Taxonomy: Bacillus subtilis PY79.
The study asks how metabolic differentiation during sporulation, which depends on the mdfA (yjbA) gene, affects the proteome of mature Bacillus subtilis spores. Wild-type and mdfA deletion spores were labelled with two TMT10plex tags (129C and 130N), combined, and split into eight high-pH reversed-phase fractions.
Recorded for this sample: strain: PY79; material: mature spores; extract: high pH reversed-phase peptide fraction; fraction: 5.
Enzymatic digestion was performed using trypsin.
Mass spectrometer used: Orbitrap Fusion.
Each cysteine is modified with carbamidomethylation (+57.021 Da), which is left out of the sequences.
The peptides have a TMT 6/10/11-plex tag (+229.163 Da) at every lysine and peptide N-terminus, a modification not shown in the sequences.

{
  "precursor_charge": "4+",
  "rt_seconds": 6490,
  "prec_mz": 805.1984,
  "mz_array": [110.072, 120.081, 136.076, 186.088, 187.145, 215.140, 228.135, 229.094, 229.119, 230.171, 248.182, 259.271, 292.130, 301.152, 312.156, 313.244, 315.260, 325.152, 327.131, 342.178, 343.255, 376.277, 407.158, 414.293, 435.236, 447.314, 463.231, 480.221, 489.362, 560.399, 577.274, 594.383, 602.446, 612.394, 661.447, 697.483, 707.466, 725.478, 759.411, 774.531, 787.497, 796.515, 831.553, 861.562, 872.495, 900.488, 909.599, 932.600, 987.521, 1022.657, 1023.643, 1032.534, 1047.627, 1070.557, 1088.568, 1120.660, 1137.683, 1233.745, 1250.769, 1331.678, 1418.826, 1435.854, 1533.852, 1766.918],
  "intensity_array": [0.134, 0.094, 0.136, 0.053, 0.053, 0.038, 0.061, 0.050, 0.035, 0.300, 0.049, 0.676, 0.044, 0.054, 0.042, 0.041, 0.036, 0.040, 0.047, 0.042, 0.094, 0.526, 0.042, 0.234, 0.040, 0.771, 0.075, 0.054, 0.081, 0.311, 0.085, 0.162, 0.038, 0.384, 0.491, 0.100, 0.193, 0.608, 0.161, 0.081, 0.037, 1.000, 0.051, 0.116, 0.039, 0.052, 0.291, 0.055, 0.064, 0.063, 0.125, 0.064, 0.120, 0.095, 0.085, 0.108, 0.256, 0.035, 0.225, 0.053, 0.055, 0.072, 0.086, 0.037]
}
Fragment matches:
Imm-Y: 136.076
int NA: 186.088
int TI-28: 187.145
int TI: 215.140
int LN: 228.135
int NN: 229.094
int ID: 229.119
tag ion: 230.171
int YQ: 292.130
a1: 315.260
int LNN: 342.178
b1: 343.255
y1: 376.277
int DYQ: 407.158
b2: 414.293
y2: 447.314
y3: 560.399
b4-18: 594.383
b4: 612.394
y4: 661.447
a5: 697.483
b5-18: 707.466
b5: 725.478
y5: 774.531
b6: 796.515
y6: 861.562
b7: 909.599
y7: 932.600
b8: 1023.643
y17-17^2: 1032.534
y8: 1047.627
b9-17: 1120.660
b9: 1137.683
b10-17: 1233.745
b10: 1250.769
b12-17: 1418.826
b12: 1435.854
b13-17: 1533.852
Shortlist:
#1 IAPTIALNNLNADYQDTIDASLTIAK, confident
Calculated mass: 3216.7648 Da | Precursor error: -0.1 ppm | Share of listed intensity explained: 77% | Bond coverage: 18 of 25 | Protein match: Putative ABC transporter substrate-binding lipoprotein YhfQ (yhfQ, C0SP94) | Location: 133-158 | Observed mass: 3216.764 Da | Residues whose order the peaks leave open: P3-T4, N11-A12, D13-I18